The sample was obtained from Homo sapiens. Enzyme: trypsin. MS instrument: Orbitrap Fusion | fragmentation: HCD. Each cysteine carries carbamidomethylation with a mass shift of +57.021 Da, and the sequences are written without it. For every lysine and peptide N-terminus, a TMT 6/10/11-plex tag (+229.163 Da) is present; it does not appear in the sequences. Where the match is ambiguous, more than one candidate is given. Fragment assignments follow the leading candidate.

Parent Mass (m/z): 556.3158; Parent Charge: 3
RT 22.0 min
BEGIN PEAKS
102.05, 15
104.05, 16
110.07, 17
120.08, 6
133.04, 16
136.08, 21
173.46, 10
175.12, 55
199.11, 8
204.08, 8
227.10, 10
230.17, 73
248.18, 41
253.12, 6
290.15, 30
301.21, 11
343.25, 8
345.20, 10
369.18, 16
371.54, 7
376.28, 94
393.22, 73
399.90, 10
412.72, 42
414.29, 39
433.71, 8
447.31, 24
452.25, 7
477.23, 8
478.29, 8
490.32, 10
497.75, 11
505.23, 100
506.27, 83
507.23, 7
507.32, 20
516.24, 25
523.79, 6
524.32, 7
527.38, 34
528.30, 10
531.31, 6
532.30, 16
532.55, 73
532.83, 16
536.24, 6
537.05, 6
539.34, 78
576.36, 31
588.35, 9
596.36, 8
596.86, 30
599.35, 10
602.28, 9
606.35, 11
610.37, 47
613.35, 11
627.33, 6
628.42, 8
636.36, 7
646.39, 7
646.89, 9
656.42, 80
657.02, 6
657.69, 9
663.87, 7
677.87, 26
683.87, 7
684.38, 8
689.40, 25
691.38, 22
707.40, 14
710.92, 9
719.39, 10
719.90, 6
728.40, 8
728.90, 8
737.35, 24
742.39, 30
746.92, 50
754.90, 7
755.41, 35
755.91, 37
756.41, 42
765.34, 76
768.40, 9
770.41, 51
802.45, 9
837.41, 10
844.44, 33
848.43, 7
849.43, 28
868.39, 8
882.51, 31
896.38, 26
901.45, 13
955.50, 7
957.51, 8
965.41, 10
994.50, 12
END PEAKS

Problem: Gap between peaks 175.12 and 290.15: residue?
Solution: A residue mass of 115.03, that of aspartate (D), matches the observed gap of 115.03.

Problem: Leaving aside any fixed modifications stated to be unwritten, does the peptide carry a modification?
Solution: No.

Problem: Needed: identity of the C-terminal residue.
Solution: R, that is, arginine.

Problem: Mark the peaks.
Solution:
175.12,y1
290.15,y2
516.24,y4
393.22,y6++
506.27,y8++
627.33,y10++
683.87,y11++
301.21,b1
414.29,b2
527.38,b3
656.42,b4
882.51,b6
576.36,b8++
689.40,b10++
746.92,b11++
768.40,y6-NH3
994.50,y8-NH3
497.75,y8-NH3++
628.42,a4
102.05,Imm-E
230.17,whole tag
684.38,y11++ isotope

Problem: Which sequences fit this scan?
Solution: ALLEPELRPEDR
Estimated confidence: near certain
Next best: none

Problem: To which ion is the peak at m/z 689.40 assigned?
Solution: Peak m/z 689.40 -> b10++: the first 10 residues (ALLEPELRPE), charge 2+.

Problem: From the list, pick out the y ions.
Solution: y1, y2, y4, y6, y8, y10 and y11.

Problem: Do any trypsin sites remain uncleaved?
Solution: None.